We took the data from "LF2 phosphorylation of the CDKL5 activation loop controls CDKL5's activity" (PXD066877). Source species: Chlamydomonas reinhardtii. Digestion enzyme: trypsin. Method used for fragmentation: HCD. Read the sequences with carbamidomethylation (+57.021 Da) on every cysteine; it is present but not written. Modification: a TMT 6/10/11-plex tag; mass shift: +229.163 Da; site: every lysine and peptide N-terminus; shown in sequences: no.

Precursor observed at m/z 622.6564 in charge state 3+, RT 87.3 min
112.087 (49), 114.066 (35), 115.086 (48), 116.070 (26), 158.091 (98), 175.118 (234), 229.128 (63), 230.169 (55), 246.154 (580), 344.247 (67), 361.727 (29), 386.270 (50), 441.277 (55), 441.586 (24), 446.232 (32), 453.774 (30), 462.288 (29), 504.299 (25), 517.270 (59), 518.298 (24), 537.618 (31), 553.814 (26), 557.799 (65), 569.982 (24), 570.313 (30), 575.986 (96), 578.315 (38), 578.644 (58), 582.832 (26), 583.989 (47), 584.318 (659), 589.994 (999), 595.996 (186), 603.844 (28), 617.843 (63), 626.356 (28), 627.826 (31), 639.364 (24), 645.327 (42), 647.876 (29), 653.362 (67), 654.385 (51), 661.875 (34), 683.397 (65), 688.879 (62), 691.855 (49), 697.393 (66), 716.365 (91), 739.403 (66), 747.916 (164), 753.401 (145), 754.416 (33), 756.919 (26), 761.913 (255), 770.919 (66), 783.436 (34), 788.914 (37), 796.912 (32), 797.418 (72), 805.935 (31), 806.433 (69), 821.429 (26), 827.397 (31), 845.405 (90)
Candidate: RQAS[Phospho]LREAQAAEAR
Certainty: 99%
Theoretical neutral mass: 1864.9472 Da; Mass error: +0.1 ppm; Protein match: EF-hand domain-containing protein (CHLRE_14g618000v5, A0A2K3CXQ9); Protein's organism: Chlamydomonas reinhardtii; Precursor neutral mass: 1864.947 Da; Order taken from the database: Q2-S4, L5-R6, A11-E12
Fragment annotation: 112.087 (imm. R-NH3), 158.091 (y1-NH3+), 175.118 (y1+), 229.128 (y2-NH3+), 230.169 (whole tag), 246.154 (y2+), 386.270 (b1+), 446.232 (y4+), 462.288 (b6-H3PO4++), 517.270 (y5+), 557.799 (y10++), 589.994 (prec-H3PO4+++), 626.356 (b9-H3PO4++), 627.826 (y12-H3PO4++), 645.327 (y6+), 654.385 (b4-H3PO4+), 661.875 (b10-H3PO4++), 691.855 (y13-H3PO4++), 697.393 (b11-H3PO4++), 716.365 (y7+), 761.913 (b12-H3PO4++), 827.397 (y8-H2O+), 845.405 (y8+)